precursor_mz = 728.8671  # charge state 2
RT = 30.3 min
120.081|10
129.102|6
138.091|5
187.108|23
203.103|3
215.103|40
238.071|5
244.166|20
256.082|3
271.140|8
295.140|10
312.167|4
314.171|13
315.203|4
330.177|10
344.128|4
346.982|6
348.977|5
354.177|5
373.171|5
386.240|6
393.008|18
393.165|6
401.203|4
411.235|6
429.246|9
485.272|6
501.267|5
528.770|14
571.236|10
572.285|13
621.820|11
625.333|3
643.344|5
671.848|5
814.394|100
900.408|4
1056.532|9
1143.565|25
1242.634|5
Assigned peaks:
  244.166 y(2)
  315.203 y(3)
  386.240 y(4)
  501.267 y(5)
  814.394 y(8)
  1056.532 y(9)
  528.770 y(9)^2
  1143.565 y(10)
  572.285 y(10)^2
  1242.634 y(11)
  621.820 y(11)^2
  215.103 b(2)
  314.171 b(3)
  401.203 b(4)
  643.344 b(5)
  129.102 y(1)-H2O
  625.333 b(5)-H2O
  187.108 a(2)
  312.167 internal SK[+114.0429]-H2O
  330.177 internal SK[+114.0429]
  411.235 internal VSK[+114.0429]-H2O
  429.246 internal VSK[+114.0429]
  571.236 internal PTDDAA
Top hit: DVVSK[+114.0429]PTDDAAPK
Certainty: very high, 99%
Also possible: none
Mods: a diglycine remnant of ubiquitin on K5
Molecular formula: C61H101N17O24
Precursor mass error: -0.6 ppm
Bonds covered: 8 of 12
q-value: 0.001
Source protein: Large ribosomal subunit protein uL22 (rpl-17, Q9BL19)
Neutral mass: 1455.720 Da
Termini: one end was not made by the enzyme
Order not fixed by the main ion series: D1-V2, P6-D8, P12-K13

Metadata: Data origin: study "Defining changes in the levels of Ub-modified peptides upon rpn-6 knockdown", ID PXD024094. Organism of origin: Caenorhabditis elegans. Sample conditions: material: whole worms; genotype: wild type; time: day 5 of adulthood; extract: diGly (K-ε-GG) peptide enrichment; treatment: rpn-6 RNAi. Protein digestion was performed with trypsin. Acquired on Q Exactive HF with HCD.